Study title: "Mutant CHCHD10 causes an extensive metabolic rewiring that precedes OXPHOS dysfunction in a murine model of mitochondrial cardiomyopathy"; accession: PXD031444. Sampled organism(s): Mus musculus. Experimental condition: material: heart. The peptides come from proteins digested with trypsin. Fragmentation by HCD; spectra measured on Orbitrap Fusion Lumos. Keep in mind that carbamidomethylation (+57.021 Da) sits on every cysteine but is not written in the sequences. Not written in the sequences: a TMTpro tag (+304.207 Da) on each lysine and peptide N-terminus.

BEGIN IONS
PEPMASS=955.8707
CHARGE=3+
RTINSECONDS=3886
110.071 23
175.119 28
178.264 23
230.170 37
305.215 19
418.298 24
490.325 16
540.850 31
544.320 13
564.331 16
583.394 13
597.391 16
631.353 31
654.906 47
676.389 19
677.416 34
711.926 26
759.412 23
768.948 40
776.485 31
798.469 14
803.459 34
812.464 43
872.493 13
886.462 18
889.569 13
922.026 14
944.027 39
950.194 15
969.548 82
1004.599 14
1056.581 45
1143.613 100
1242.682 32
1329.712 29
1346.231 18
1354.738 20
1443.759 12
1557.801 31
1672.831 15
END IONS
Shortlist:
- LKETIDNNSVSSPLQSLQQR, probability 0.99
PTMs: only the fixed ones
Calculated mass: 2864.5853 Da
Precursor mass error: +1.7 ppm
Intensity explained: 72%
Organism: Mus musculus
Measured neutral mass: 2864.590 Da
Order not fixed by the main ion series: K2-E3, L17-Q19
Assignments:
ion	m/z
y10	1143.613
y8	969.548
b6^2	654.906
y9	1056.581
b9^2	812.464
b8^2	768.948
b9-H2O^2	803.459
y11	1242.682
b4^2	540.850
y14	1557.801
y5	631.353
internal KETI	776.485
y12	1329.712
y1	175.119
b7^2	711.926
b1	418.298
y6	759.412
tag ion	305.215
b3^2	490.325
b5^2	597.391
y15	1672.831
precursor-NH3^3	950.194
y4	544.320
y7	872.493
y13	1443.759